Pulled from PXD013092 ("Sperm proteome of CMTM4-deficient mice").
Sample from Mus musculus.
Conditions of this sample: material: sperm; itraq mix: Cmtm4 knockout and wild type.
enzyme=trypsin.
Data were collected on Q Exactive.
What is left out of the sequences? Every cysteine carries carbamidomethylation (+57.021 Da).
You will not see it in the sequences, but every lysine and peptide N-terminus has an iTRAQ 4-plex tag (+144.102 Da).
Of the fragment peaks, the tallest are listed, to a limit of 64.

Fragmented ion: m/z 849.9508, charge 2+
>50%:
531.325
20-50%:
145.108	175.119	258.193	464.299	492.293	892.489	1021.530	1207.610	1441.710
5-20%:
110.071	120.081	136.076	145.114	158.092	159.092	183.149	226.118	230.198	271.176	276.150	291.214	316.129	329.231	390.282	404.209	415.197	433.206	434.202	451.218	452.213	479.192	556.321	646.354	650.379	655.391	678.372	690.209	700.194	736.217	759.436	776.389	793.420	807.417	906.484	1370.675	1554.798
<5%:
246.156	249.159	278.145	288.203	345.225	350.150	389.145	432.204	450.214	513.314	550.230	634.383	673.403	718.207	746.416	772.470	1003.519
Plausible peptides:
  IAYWEVFDGSVIR (prob. 0.99)
Theoretical neutral mass: 1697.8899 Da; Error: -1.7 ppm; Explained intensity: 73%; Backbone bonds with an ion: 10 of 12; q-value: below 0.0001; From protein: Cilia- and flagella-associated protein 52 (Cfap52, Q5F201); Measured neutral mass: 1697.887 Da; Order taken from the database: G9-V11
Peak labels:
* 175.119 = y1
* 288.203 = y2
* 531.325 = y5
* 646.354 = y6
* 793.420 = y7
* 892.489 = y8
* 1021.530 = y9
* 1207.610 = y10
* 1370.675 = y11
* 1441.710 = y12
* 258.193 = b1
* 329.231 = b2
* 492.293 = b3
* 678.372 = b4
* 807.417 = b5
* 906.484 = b6
* 158.092 = y1-17
* 271.176 = y2-17
* 513.314 = y5-18
* 776.389 = y7-17
* 1003.519 = y9-18
* 230.198 = a1
* 464.299 = a3
* 650.379 = a4
* 316.129 = internal-WE
* 350.150 = internal-YW
* 415.197 = internal-WEV
* 479.192 = internal-YWE
* 550.230 = internal-AYWE
* 120.081 = immonium F
* 136.076 = immonium Y
* 159.092 = immonium W
* 145.108 = whole tag